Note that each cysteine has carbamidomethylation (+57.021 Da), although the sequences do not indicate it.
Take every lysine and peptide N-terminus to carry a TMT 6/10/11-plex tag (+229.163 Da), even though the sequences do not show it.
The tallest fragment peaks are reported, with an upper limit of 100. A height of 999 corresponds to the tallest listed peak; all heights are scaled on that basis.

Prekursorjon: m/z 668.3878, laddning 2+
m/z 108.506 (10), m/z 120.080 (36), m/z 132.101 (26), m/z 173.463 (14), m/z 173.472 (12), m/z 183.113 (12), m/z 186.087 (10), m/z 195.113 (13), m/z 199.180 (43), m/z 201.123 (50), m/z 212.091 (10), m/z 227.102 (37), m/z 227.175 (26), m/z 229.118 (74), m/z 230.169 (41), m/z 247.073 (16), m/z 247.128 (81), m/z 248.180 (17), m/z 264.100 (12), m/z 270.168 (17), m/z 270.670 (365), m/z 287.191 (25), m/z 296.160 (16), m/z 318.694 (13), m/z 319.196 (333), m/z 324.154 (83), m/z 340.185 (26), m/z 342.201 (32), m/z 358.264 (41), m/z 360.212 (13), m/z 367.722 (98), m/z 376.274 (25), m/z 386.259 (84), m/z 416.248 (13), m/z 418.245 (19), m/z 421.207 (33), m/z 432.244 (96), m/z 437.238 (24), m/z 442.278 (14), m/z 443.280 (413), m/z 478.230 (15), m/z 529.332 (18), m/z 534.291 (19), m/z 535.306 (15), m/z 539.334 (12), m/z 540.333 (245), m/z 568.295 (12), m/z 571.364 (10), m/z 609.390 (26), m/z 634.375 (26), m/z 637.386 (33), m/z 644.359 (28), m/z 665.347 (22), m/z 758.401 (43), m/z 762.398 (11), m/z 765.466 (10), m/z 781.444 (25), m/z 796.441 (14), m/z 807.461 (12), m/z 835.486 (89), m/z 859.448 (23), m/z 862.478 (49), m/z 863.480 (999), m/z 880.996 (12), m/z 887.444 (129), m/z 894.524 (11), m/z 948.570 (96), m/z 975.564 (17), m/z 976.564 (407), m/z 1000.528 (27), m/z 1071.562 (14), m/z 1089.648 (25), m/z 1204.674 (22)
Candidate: GVGPPPELIDL
Match probability: 99%
Monoisotopic mass: 1334.7649 Da | Share of listed intensity explained: 65% | Protein's organism: Chaetomium thermophilum | Observed mass: 1334.761 Da | Stretches of unproven order: P6-E7
Labelled peaks:
132.101	y1
195.113	PP internal
199.180	LI-CO internal
227.102	PE internal
227.175	LI internal
229.118	y2-H2O
230.169	tag ion
247.128	y2
287.191	b1
324.154	PPE internal
340.185	PEL internal
342.201	y3-H2O
358.264	a2
360.212	y3
386.259	b2
421.207	PPPE internal
437.238	PPEL internal
443.280	b3
534.291	PPPEL internal
540.333	b4
568.295	PELID internal
609.390	a5
637.386	b5
665.347	PPELID internal
796.441	y7
835.486	a7
863.480	b7
948.570	a8
976.564	b8
1089.648	b9
1204.674	b10

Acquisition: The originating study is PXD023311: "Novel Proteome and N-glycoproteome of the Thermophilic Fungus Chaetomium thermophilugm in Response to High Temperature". Source organism: Thermochaetoides thermophila. Sample conditions: strain: CGMCC 3.17990; material: mycelium; medium: CCM medium; time: 3 days growth; temperature: 30, 50 and 55 °C mixed in one TMT set; fraction: 10. Digestion of the proteins employed trypsin. Instrument: Q Exactive Plus (fragmentation by HCD).